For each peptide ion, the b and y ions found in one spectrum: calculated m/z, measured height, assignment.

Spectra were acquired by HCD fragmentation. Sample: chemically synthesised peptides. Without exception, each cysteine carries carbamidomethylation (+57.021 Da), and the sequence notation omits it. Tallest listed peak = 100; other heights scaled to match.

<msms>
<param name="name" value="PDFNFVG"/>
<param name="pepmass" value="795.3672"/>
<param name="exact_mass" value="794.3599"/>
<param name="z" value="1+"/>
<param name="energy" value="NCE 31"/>
<masses>213.087 360.155 474.198 621.267 720.335</masses>
<heights>87 66 100 84 11</heights>
<label>"b2" "b3" "b4" "b5" "b6"</label>
</msms>

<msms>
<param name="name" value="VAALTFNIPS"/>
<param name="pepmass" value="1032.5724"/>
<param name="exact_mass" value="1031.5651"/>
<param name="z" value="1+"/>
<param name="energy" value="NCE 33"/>
<masses>171.113 203.103 242.150 316.187 355.234 456.282 603.350 717.393 830.477</masses>
<heights>31 54 100 5 31 29 20 46 36</heights>
<label>"b2" "y2" "b3" "y3" "b4" "b5" "b6" "b7" "b8"</label>
</msms>

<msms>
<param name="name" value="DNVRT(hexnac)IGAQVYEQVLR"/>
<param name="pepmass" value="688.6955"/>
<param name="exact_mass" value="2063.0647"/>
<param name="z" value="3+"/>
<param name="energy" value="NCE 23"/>
<masses>175.119 230.077 288.203 329.146 387.271 404.222 453.756 485.247 515.330 517.785 579.791 581.814 629.325 644.373 807.436 868.471 888.942 902.458 906.504 1030.516 1158.575 1162.621 1257.643</masses>
<heights>12 6 10 2 10 18 7 2 22 6 2 2 7 42 100 6 2 7 36 7 6 3 5</heights>
<label>"y1" "b2" "y2" "b3" "y3" "y6(2+)" "y7(2+)" "b4" "y4" "y8(2+)" "b9(2+)" "y10(2+)" "b10(2+)" "y5" "y6" "y13(2+)" "b14(2+)" "b6" "y7" "b8" "b9" "y10" "b10"</label>
</msms>

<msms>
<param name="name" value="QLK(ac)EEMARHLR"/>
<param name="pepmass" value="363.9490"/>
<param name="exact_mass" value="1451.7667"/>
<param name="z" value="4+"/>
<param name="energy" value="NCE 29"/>
<masses>175.119 213.135 218.138 242.150 261.818 288.203 291.185 326.704 392.224 404.549 412.255 425.262 456.745 521.267 606.319</masses>
<heights>42 2 2 8 2 19 10 87 100 9 11 22 65 49 14</heights>
<label>"y1" "y3(2+)" "y5(3+)" "b2" "y6(3+)" "y2" "y4(2+)" "y5(2+)" "y6(2+)" "y9(3+)" "b3" "y3" "y7(2+)" "y8(2+)" "y9(2+)"</label>
</msms>

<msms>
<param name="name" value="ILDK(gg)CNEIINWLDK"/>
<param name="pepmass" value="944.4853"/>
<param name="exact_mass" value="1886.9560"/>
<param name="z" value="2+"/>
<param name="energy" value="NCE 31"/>
<masses>147.113 227.175 262.140 375.224 561.303 584.340 675.346 744.371 773.888 788.430 831.401 887.943 901.514 987.456 1030.557 1100.541 1144.600 1213.625 1304.630 1327.667 1513.747 1546.768 1661.795</masses>
<heights>30 13 60 49 55 22 100 10 53 78 58 43 59 28 22 32 52 28 70 9 11 9 17</heights>
<label>"y1" "b2" "y2" "y3" "y4" "b4" "y5" "b5" "y11(2+)" "y6" "y12(2+)" "y13(2+)" "y7" "b7" "y8" "b8" "y9" "b9" "y10" "b10" "b11" "y11" "y12"</label>
</msms>

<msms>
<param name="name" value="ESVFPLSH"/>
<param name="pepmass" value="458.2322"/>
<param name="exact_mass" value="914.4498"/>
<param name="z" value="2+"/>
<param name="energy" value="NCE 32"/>
<masses>156.077 217.082 227.126 243.109 300.661 356.193 453.246 600.314 699.382 786.414</masses>
<heights>100 10 7 37 6 7 50 17 2 2</heights>
<label>"y1" "b2" "y4(2+)" "y2" "y5(2+)" "y3" "y4" "y5" "y6" "y7"</label>
</msms>

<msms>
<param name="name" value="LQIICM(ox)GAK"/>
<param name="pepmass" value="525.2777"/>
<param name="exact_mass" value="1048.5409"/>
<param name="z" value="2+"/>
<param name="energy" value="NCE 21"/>
<masses>147.113 242.150 275.171 355.234 404.706 422.207 468.318 468.736 582.237 695.321 808.406 903.443 936.464</masses>
<heights>2 78 1 20 2 2 4 10 15 39 100 2 2</heights>
<label>"y1" "b2" "y3" "b3" "y7(2+)" "y4" "b4" "y8(2+)" "y5" "y6" "y7" "b8" "y8"</label>
</msms>

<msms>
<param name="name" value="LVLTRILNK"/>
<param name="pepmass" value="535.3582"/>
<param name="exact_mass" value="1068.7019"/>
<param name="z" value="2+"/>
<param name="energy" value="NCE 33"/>
<masses>147.113 213.160 244.166 261.156 326.244 374.240 429.282 478.816 487.324 583.393 643.425 696.477 744.473 809.561 857.557 923.604 956.625</masses>
<heights>19 30 1 14 2 3 19 17 1 5 4 9 25 14 100 13 15</heights>
<label>"y1" "b2" "y4(2+)" "y2" "b3" "y3" "y7(2+)" "y8(2+)" "y4" "b5" "y5" "b6" "y6" "b7" "y7" "b8" "y8"</label>
</msms>